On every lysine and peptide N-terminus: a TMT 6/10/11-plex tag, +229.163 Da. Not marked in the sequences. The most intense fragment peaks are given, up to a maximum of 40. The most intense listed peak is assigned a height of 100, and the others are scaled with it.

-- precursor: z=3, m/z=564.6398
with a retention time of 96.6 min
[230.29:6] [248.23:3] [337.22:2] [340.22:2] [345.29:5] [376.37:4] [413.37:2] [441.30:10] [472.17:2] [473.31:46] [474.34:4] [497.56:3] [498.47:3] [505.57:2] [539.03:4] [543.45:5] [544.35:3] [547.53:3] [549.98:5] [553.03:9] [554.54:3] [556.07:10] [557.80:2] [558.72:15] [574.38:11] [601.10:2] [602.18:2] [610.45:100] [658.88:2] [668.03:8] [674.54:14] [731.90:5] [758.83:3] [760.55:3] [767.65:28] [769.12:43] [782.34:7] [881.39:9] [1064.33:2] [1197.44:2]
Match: DFIYVSQDPK with a sodium ion in place of a proton (+21.982 Da); the site is not settled, 0.90
Measured neutral mass: 1690.898 Da
Peaks accounted for: 376.37 is y1 +K | 473.31 is y2 +P | 610.45 is y3 +D[+21.9819] | 674.54 is y9(2+) | 345.29 is b1 +D | 658.88 is b9(2+) | 558.72 is p-H2O(3+)

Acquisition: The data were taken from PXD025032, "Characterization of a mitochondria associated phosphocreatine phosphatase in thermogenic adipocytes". The biological source of the sample is Mus musculus. The study asks what enzyme drives futile creatine cycling in thermogenic fat cells. A purified mitochondrial fraction with phosphocreatine hydrolase activity was analysed by quantitative proteomics, identifying TNAP, and adipose tissue from mice with adipocyte TNAP depletion was compared with controls. Samples were TMTpro-multiplexed, so each run holds several conditions. Peptides were produced with trypsin as the protease. The mass spectrometer used was Orbitrap Fusion Lumos, with CID as the fragmentation method. The fragment scans are low resolution (about ±0.5 m/z).